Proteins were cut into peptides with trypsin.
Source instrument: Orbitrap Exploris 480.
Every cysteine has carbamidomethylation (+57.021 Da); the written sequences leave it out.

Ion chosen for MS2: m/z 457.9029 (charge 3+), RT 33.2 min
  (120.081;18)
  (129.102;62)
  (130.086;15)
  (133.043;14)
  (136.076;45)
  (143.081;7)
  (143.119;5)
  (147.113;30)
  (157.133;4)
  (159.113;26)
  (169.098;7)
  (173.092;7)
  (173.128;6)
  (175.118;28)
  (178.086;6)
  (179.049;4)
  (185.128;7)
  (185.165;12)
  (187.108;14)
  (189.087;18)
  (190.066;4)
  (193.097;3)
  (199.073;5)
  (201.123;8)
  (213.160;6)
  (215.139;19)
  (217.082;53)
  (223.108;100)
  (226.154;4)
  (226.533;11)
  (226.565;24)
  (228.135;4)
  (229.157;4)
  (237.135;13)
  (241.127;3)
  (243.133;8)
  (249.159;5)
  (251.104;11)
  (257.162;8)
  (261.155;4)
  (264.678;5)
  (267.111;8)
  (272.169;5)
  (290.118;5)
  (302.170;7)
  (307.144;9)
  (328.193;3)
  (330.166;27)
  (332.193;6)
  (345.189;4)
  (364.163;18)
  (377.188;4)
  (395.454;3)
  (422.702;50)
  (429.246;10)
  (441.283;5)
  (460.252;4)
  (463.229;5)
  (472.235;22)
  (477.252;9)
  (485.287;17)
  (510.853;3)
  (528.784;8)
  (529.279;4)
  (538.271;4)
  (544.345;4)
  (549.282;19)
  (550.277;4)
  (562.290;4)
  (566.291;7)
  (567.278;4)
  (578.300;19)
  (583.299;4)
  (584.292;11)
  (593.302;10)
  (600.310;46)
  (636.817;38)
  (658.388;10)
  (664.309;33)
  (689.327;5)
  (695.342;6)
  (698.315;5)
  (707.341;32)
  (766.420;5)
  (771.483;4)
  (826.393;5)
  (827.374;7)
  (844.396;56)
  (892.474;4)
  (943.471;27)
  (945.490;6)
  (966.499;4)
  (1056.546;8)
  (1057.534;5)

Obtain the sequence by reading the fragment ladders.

Precursor m/z 457.9029 at 3+ works out to 1370.687 Da neutral mass.

The y series is read from the C-terminus and starts from water plus a proton (19.018):
y1 147.113: +128.095 = K
y2 307.144: +160.031 = C(+57.02)
y3 364.163: +57.019 = G
y4 477.252: +113.089 = L/I
y5 578.300: +101.048 = T
y6 707.341: +129.041 = E
y7 844.396: +137.055 = H
y8 943.471: +99.075 = V
y9 1056.546: +113.075 = L/I
Remaining mass between the last y ion and MH+: 315.15 = residues not identified by this step

Partial sequence: {315.15}LVHETLGCK. Leu and Ile weigh the same, so both are written L.

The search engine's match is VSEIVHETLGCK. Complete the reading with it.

- VSE: calculated 315.143, observed 315.15
The whole peptide comes to 1370.686 Da, against 1370.687 measured.

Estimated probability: 99%
Labelled peaks:
129.102,y1-H2O
844.396,y7
422.702,y7^2+
636.817,y11^2+
707.341,y6
147.113,y1
943.471,y8
330.166,int SEI
159.113,a2
472.235,y8^2+
578.300,y5
364.163,y3
130.086,y1-NH3
187.108,b2
133.043,imm(C(cam))
584.292,y10-H2O^2+
593.302,y10^2+
307.144,y2
477.252,y4
1056.546,y9
528.784,y9^2+
827.374,y7-NH3
169.098,b2-H2O
463.229,y8-H2O^2+
826.393,y7-H2O
290.118,y2-NH3
689.327,y6-H2O